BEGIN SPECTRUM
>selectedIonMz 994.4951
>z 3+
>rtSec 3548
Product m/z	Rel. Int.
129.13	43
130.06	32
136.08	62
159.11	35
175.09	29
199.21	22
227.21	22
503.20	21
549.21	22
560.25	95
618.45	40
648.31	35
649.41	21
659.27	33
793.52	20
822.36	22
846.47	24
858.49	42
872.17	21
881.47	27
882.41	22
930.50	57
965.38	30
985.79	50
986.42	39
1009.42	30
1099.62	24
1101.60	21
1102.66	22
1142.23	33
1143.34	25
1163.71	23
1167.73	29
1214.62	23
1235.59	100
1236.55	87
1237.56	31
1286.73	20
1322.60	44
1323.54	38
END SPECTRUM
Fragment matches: immonium Y = 136.08; y1 = 175.09; b5 = 549.21; y11^2 = 618.45; b6 = 648.31; y7 = 881.47; y9 = 1009.42; b11 = 1101.60; b24-18^2 = 1142.23; y23^2 = 1167.73; b12 = 1214.62; y11 = 1235.59; y11 M+1 = 1236.55; y12 = 1322.60; y12 M+1 = 1323.54
Peptide matches:
#1 YSVAKVPASPTLSSAAESPEGASLYDEVR (90%)
PTMs: none; Molecular formula: C130H205N33O47; Matched intensity: 44%; Cleavages seen: 9 of 28; Source protein: Transcription factor SOX-11 (Sox11, Q7M6Y2); Protein positions: 236-264; Order not fixed by the main ion series: Y1-K5, P7-T11, S13-E17, P19-E20, G21-A22, S23-V28

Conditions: The peptides result from digestion with trypsin. Mass spectrometer Orbitrap Fusion, fragmentation HCD. Fragment m/z values are accurate only to about 0.5.